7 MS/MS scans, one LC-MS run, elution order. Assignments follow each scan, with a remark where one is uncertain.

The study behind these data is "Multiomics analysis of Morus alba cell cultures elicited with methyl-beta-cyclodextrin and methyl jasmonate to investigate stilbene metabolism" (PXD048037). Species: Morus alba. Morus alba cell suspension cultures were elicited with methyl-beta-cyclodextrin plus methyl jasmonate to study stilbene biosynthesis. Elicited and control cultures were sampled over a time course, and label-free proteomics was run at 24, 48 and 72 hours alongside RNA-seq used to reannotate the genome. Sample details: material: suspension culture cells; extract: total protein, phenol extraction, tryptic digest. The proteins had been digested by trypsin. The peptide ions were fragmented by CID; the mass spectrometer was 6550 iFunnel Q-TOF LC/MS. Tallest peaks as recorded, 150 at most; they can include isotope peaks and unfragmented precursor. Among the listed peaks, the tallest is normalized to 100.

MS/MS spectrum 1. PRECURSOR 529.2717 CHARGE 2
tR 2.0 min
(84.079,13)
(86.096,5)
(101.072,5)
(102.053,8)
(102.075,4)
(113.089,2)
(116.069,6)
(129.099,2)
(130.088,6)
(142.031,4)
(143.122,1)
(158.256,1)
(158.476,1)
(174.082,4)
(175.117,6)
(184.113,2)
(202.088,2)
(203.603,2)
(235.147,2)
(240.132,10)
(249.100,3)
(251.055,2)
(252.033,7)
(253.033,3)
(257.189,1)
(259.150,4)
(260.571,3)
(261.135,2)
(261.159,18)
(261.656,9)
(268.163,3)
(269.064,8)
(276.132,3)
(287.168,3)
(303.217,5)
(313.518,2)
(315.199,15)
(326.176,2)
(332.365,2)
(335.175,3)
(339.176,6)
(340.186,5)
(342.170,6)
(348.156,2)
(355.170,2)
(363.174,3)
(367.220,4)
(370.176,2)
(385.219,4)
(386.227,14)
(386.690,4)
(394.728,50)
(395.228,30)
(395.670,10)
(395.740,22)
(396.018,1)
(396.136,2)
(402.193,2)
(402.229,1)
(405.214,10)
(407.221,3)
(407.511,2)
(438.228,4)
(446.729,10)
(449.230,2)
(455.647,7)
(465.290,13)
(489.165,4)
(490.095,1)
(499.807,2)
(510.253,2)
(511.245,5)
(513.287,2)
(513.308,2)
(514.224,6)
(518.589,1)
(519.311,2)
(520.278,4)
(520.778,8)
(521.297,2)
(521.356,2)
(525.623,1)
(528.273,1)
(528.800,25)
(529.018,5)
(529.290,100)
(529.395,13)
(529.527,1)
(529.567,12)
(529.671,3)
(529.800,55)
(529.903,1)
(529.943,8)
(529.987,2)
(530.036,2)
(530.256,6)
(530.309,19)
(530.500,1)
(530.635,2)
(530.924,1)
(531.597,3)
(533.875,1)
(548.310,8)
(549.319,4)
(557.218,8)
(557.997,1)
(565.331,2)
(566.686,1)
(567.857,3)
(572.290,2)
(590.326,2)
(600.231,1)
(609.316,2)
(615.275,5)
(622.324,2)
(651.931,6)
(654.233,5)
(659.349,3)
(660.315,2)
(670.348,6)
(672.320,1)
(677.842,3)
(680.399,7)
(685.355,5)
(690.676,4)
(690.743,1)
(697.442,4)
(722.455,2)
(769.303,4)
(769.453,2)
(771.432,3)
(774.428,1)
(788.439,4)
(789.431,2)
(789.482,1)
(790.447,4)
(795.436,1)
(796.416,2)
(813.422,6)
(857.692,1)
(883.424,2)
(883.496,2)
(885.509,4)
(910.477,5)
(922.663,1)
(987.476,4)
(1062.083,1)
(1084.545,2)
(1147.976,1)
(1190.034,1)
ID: FPQHVHHR - high, 90%
Formula: C48H68N18O10
Precursor error: -7.3 ppm
Intensity explained: 6%
Bond coverage: 6 of 7
Residues the ladder does not order: none
Peak labels: 101.07 (Imm-Q) | 175.12 (y1) | 355.17 (b3-H2O) | 407.22 (y6++) | 449.23 (y3) | 510.25 (b4) | 520.28 (parent-H2O++) | 548.31 (y4) | 609.32 (b5) | 685.36 (y5) | 813.42 (y6) | 883.42 (b7) | 910.48 (y7)

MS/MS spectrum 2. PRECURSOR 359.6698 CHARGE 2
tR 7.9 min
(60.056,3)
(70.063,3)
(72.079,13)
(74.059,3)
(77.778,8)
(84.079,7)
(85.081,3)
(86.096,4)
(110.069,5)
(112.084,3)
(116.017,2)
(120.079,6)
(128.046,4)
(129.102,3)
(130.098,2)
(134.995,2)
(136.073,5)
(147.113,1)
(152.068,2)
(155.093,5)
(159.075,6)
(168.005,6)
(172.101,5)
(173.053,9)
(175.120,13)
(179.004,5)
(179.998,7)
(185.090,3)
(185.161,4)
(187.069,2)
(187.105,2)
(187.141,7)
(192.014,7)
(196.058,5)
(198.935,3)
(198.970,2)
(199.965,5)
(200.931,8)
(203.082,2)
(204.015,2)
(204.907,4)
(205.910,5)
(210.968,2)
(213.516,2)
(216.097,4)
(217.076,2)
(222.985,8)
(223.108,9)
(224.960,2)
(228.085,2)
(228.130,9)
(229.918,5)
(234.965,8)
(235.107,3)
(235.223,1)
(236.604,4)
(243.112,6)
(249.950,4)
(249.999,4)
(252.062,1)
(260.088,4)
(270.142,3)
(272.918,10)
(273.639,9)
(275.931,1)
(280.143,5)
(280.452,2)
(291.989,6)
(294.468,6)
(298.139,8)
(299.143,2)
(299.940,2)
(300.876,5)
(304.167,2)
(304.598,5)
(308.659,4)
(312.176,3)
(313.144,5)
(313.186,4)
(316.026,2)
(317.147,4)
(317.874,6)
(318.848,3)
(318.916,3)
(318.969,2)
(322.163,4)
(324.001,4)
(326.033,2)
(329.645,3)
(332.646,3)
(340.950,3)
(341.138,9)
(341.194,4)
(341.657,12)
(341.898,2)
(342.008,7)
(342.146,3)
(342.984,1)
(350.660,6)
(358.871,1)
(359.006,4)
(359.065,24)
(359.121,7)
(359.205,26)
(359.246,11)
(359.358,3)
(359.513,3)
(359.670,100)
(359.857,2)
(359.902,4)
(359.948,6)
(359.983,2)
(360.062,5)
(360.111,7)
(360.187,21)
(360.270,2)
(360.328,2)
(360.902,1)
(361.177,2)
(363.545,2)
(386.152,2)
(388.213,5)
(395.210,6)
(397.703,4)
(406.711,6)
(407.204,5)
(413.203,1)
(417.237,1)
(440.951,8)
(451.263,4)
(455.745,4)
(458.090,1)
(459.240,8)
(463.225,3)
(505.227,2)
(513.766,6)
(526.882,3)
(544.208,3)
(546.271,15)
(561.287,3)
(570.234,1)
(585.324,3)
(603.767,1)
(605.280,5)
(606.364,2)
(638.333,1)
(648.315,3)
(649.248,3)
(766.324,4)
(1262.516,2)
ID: no reliable match

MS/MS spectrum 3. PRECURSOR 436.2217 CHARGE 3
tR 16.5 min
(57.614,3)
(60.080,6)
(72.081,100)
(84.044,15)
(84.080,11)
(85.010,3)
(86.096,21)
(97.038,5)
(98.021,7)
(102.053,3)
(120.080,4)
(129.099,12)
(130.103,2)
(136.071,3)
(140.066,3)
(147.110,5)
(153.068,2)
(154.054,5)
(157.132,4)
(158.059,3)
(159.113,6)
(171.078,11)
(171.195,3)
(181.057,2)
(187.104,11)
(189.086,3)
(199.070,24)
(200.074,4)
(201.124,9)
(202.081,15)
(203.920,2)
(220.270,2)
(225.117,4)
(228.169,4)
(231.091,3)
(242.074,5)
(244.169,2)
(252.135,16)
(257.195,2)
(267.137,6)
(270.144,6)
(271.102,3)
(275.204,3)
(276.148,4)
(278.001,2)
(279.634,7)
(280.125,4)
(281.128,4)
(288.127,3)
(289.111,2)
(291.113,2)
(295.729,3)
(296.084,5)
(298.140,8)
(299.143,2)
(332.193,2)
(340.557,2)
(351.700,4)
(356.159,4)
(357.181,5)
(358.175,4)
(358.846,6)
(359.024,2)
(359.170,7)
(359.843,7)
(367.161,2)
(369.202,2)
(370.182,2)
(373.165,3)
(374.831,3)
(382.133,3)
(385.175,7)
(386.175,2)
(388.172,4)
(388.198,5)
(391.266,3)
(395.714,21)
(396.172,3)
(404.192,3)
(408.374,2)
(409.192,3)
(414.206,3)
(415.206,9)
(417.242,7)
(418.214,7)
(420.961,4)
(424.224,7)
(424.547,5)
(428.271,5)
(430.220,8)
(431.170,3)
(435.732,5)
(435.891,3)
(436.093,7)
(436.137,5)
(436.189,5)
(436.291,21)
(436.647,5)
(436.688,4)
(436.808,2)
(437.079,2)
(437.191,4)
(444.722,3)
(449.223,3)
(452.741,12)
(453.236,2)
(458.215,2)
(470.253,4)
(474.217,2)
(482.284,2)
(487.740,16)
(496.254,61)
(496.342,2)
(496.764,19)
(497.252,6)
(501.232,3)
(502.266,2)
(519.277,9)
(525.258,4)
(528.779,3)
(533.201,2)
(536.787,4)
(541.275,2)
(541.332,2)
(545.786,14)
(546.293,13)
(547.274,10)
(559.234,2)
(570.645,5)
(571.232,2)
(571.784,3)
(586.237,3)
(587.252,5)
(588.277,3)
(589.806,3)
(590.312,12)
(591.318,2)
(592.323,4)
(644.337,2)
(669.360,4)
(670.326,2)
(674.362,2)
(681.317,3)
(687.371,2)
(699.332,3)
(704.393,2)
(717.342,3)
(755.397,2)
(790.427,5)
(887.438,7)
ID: none found

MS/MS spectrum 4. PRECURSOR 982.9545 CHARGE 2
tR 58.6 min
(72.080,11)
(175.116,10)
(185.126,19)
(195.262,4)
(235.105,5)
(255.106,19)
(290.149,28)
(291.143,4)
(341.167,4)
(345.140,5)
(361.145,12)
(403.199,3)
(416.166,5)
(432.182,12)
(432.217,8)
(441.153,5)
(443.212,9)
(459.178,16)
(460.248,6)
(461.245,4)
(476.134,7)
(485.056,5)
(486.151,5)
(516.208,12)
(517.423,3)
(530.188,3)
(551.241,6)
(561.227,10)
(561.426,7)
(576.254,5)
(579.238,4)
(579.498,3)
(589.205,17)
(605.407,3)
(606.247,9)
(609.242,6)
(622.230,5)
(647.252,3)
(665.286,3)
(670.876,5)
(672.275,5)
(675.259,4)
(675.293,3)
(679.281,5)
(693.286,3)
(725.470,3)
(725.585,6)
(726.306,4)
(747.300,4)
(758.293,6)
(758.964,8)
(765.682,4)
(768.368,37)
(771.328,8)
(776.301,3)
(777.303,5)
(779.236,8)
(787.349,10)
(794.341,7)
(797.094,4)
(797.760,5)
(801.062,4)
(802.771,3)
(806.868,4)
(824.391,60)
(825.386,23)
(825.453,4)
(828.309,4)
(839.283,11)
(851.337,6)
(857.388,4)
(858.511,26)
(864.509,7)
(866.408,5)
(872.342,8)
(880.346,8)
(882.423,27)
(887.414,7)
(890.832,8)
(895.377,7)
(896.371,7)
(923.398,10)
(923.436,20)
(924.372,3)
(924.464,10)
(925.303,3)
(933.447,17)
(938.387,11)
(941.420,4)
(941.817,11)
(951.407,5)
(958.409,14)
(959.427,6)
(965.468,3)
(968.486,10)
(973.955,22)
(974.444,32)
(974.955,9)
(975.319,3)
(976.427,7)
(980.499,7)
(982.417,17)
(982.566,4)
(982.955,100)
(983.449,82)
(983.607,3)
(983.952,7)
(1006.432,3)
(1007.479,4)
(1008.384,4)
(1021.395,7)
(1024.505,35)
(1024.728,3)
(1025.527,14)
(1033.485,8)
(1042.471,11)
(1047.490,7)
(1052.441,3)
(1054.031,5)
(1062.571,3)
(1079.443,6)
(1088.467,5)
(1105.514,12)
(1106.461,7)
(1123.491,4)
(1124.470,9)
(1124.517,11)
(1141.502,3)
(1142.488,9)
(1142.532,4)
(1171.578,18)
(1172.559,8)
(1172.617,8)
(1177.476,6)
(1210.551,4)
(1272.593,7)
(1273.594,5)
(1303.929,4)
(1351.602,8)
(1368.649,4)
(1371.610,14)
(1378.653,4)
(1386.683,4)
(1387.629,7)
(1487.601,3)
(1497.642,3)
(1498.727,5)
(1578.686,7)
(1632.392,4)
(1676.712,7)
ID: FSTNENTFTVGGSYAVDR - high, 90%
Formula: C85H125N23O31
Precursor error: +1.7 ppm
Intensity explained: 36%
Bond coverage: 9 of 17
Residues the ladder does not order: F1-S2, T3-E5, T9-V10, G11-Y14, A15-V16
Peak labels: 72.08 (Imm-V) | 175.12 (y1) | 235.11 (b2) | 290.15 (y2) | 345.14 (internal TNE) | 432.18 (b4-H2O) | 460.25 (y4) | 561.23 (b5-H2O) | 579.24 (b5) | 665.29 (a6) | 693.29 (b6) | 777.30 (b7-NH3) | 794.34 (b7) | 806.87 (y15-NH3++) | 824.39 (y8) | 857.39 (y16-NH3++) | 923.40 (b8-H2O) | 924.37 (b8-NH3) | 973.96 (parent-H2O++) | 974.44 (parent-NH3++) | 982.96 (parent++) | 983.45 (parent++ 13C) | 983.95 (parent++ 13C2) | 1007.48 (y10-NH3) | 1024.51 (y10) | 1123.49 (b10-H2O) | 1124.47 (b10-NH3) | 1141.50 (b10) | 1171.58 (y11) | 1368.65 (y13-H2O) | 1386.68 (y13)

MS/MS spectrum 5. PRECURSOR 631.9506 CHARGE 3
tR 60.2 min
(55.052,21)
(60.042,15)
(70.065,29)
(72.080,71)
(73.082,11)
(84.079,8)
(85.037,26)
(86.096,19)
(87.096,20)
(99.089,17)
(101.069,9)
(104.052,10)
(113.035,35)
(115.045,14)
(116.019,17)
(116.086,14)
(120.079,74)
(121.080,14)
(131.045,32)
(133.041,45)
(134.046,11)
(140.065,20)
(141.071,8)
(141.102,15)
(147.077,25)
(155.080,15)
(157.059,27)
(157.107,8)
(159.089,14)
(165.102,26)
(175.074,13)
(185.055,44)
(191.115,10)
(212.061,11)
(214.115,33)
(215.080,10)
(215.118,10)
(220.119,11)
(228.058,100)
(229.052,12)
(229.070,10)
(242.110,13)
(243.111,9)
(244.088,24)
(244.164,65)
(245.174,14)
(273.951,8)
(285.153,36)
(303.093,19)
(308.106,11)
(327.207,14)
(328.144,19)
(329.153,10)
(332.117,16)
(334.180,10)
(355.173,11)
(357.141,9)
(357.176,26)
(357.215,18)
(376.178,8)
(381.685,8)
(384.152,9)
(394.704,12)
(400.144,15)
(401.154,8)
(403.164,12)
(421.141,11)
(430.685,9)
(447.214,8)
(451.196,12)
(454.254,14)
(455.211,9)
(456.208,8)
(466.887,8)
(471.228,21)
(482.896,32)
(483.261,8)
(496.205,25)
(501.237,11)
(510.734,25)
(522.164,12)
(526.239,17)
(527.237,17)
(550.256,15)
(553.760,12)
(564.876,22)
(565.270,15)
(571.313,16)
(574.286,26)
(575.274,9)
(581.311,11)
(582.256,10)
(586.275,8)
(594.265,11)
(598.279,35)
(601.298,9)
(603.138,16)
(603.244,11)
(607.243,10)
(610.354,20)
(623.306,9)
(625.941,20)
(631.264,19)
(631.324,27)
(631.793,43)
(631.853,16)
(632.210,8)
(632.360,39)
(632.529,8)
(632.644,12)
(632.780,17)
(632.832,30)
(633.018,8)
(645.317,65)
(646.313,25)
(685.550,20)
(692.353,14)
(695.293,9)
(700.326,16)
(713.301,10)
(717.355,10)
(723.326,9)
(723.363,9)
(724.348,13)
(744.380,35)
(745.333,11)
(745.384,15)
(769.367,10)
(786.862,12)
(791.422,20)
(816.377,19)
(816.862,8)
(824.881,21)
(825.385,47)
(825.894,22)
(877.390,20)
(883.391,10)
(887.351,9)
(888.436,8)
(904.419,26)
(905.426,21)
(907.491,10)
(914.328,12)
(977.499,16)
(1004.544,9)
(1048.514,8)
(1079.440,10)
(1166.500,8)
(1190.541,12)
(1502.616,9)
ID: none found

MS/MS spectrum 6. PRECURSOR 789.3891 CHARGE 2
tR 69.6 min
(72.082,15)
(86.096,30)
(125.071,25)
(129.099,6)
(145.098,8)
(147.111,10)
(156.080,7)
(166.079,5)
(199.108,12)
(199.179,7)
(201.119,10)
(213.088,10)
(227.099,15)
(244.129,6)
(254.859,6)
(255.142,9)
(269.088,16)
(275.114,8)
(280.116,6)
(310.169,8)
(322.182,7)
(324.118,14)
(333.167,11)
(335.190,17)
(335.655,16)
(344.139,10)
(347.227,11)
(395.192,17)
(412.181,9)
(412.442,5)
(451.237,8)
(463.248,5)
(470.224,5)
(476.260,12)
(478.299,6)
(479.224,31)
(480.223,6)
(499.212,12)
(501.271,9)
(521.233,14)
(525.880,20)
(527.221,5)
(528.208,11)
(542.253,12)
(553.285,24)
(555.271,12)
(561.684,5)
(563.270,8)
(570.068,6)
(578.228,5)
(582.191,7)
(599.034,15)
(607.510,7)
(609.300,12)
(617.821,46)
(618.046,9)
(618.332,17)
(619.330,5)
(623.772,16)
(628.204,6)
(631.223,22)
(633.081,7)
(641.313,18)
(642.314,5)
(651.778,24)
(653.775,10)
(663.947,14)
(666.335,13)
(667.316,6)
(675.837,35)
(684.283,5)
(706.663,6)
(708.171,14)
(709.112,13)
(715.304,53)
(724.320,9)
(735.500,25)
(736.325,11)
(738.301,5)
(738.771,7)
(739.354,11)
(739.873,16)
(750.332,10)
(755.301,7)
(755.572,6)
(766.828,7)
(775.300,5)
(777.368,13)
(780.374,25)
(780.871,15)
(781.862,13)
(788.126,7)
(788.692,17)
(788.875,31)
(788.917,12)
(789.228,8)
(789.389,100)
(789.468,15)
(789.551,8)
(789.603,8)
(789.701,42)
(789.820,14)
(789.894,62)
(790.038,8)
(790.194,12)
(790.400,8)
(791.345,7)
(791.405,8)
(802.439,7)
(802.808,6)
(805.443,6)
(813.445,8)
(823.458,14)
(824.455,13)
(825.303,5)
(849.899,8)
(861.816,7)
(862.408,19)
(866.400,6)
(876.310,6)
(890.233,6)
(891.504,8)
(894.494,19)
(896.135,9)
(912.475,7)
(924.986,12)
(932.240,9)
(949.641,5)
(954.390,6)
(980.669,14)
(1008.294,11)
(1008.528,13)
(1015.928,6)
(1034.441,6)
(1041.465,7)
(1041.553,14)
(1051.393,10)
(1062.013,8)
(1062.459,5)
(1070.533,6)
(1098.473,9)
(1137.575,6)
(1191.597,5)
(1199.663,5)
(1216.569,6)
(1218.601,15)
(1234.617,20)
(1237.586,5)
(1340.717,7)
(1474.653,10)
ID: LDDPENASFLESIK - high, 90%
Formula: C69H108N16O26
Precursor error: +1.0 ppm
Intensity explained: 17%
Bond coverage: 8 of 13
Residues the ladder does not order: L1-D3, S8-L10, S12-I13
Peak labels: 86.10 (Imm-L/I) | 147.11 (y1) | 201.12 (a2) | 344.14 (b3) | 347.23 (y3) | 476.26 (y4) | 609.30 (y11-NH3++) | 617.82 (y11++) | 666.34 (y12-H2O++) | 684.28 (b6) | 724.32 (y13-NH3++) | 738.30 (b7-NH3) | 755.30 (b7) | 780.37 (parent-H2O++) | 780.87 (parent-H2O++ 13C) | 805.44 (y7-H2O) | 823.46 (y7) | 824.46 (y7 13C) | 894.49 (y8) | 1008.53 (y9) | 1137.58 (y10) | 1234.62 (y11)

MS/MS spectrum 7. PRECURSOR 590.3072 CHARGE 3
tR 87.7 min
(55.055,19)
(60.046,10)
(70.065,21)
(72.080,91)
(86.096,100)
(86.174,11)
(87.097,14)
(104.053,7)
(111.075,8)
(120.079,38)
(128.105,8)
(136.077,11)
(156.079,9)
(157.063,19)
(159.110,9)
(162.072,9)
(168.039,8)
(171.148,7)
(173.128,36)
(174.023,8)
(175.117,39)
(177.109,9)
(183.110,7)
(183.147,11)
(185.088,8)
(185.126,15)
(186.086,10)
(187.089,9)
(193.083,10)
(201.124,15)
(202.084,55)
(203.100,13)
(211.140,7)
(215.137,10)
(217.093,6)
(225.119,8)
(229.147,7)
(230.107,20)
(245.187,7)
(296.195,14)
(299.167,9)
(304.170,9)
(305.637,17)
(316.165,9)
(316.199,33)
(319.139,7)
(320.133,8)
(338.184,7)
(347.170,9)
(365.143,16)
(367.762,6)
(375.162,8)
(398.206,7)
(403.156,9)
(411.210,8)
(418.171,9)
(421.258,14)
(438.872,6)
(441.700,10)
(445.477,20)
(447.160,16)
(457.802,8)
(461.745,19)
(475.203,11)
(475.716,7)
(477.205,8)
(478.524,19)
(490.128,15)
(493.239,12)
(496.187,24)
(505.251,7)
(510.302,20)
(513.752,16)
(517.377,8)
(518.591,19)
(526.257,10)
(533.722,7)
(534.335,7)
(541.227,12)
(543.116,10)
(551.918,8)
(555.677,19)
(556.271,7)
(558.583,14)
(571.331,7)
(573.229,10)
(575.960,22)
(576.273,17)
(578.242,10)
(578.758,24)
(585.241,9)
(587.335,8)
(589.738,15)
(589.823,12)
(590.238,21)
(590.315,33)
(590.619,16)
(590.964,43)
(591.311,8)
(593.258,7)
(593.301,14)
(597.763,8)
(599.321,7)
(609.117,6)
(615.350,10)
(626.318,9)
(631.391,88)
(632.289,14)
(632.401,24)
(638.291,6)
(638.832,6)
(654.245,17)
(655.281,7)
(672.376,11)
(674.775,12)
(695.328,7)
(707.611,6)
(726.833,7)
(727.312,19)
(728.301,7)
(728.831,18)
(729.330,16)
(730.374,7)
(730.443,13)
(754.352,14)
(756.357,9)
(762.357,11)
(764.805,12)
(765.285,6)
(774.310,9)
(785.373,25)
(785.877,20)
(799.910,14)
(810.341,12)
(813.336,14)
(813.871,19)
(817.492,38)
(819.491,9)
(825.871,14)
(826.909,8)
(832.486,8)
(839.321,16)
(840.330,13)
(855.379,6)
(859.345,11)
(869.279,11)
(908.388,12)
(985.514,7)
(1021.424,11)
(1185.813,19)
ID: SNYMSAGQISVPIVFR - very high, 99%
Formula: C79H125N21O23S
Precursor error: +1.1 ppm
Intensity explained: 29%
Bond coverage: 10 of 15
Residues the ladder does not order: S1-N2, S5-A6, G7-Q8, S10-V11, V14-F15
Peak labels: 70.07 (Imm-P) | 72.08 (Imm-V) | 86.10 (Imm-L/I) | 104.05 (Imm-M) | 120.08 (Imm-F) | 136.08 (Imm-Y) | 175.12 (y1) | 202.08 (b2) | 316.20 (y5++) | 365.14 (b3) | 421.26 (y3) | 496.19 (b4) | 534.34 (y4) | 631.39 (y5) | 654.25 (b6) | 817.49 (y7) | 839.32 (b8) | 840.33 (b8 13C) | 1021.42 (b10-H2O)